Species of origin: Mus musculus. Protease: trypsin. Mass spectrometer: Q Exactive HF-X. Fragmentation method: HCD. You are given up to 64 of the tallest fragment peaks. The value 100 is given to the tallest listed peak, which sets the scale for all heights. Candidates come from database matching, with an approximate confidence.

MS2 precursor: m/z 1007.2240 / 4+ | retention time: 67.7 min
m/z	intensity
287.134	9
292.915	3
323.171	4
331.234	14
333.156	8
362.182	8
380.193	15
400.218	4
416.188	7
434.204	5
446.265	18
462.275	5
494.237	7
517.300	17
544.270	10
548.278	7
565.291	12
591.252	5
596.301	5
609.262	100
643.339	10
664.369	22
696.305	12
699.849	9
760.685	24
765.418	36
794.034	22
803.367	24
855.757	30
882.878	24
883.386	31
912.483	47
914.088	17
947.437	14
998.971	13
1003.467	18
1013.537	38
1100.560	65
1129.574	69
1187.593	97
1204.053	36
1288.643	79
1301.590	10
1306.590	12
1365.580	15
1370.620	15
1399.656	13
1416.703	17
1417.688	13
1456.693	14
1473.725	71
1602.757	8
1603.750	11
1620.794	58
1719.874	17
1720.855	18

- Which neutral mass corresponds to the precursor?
  The neutral mass is 4024.867 Da, from (m/z − 1.00728) × 4.

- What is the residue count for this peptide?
  It has 38 residues.

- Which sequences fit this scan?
  HLENDPSFQAHDTSGQKNGSGVVFGQTSSTFTFADLAK, probability 99%

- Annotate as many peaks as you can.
  m/z 331.234: y3+
m/z 446.265: y4+
m/z 517.300: y5+
m/z 664.369: y6+
m/z 765.418: y7+
m/z 912.483: y8+
m/z 1013.537: y9+
m/z 1100.560: y10+
m/z 1187.593: y11+
m/z 1288.643: y12+
m/z 1416.703: y13+
m/z 1473.725: y14+
m/z 1620.794: y15+
m/z 1719.874: y16+
m/z 380.193: b3+
m/z 494.237: b4+
m/z 609.262: b5+
m/z 696.305: b12++
m/z 882.878: b16++
m/z 699.849: y13-H2O++
m/z 1456.693: y14-NH3+
m/z 1603.750: y15-NH3+
m/z 362.182: b3-H2O+
m/z 591.252: b5-H2O+
m/z 287.134: internal GQT
m/z 333.156: internal FGQ
m/z 434.204: internal SFQA
m/z 883.386: b16++ M+1

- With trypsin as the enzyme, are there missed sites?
  Yes: after K17 (1 in all).

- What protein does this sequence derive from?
  E3 SUMO-protein ligase RanBP2 (Ranbp2, Q9ERU9), residues 1752 to 1789.

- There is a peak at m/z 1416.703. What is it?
  It is y13+ at m/z 1416.703: the last 13 residues (QTSSTFTFADLAK), charge 1+.

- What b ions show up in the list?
  b3, b4, b5, b12 and b16.